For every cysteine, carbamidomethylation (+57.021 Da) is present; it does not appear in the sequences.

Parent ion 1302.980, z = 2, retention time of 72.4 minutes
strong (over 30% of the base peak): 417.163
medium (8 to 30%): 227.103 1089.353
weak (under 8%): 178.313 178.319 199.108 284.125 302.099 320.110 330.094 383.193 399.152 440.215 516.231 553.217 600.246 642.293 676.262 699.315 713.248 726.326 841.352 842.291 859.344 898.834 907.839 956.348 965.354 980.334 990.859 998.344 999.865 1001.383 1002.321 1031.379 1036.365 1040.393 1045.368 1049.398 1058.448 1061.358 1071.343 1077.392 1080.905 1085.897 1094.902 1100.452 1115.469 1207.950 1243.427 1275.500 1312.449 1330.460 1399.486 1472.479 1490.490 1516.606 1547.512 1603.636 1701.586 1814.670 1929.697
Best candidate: GDGWHCECSPGSCGPGLDCVPEGD (confidence 99%)
PTMs: only the fixed ones
Formula: C103H149N31O41S4
Monoisotopic mass: 2603.9410 Da
Bonds covered: 16 of 23
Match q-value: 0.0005
Organism: Homo sapiens
Precursor neutral mass: 2603.945 Da
Specificity: one end was not made by the enzyme
Order not shown by the fragments: G1-H5, P10-G11, P15-G16, G23-D24
Identified fragments: 320.11 [y3] | 417.16 [y4] | 516.23 [y5] | 676.26 [y6] | 1058.45 [y10] | 1115.47 [y11] | 1275.50 [y12] | 1516.61 [y15] | 1603.64 [y16] | 553.22 [b5] | 713.25 [b6] | 842.29 [b7] | 1002.32 [b8] | 1089.35 [b9] | 1243.43 [b11] | 1330.46 [b12] | 1490.49 [b13] | 1547.51 [b14] | 1701.59 [b16] | 1814.67 [b17] | 907.84 [b17^2] | 1929.70 [b18] | 965.35 [b18^2] | 1045.37 [b19^2] | 1094.90 [b20^2] | 1207.95 [b22^2] | 302.10 [y3-H2O] | 399.15 [y4-H2O] | 1071.34 [b9-H2O] | 1312.45 [b12-H2O] | 1472.48 [b13-H2O] | 898.83 [b17-H2O^2] | 956.35 [b18-H2O^2] | 1036.37 [b19-H2O^2] | 1085.90 [b20-H2O^2] | 1061.36 [a9] | 199.11 [int PE-CO] | 227.10 [int PE] | 284.13 [int PEG] | 383.19 [int PGLD] | 642.29 [int PGLDCV]

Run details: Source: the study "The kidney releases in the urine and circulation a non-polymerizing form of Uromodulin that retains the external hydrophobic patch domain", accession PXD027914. In terms of species, the sample is from Homo sapiens. Recorded for this sample: method: Orbitrap Fusion Lumos, trypsin digest, EThcD. Peptides were produced with trypsin as the protease. Note that fragmentation was by HCD.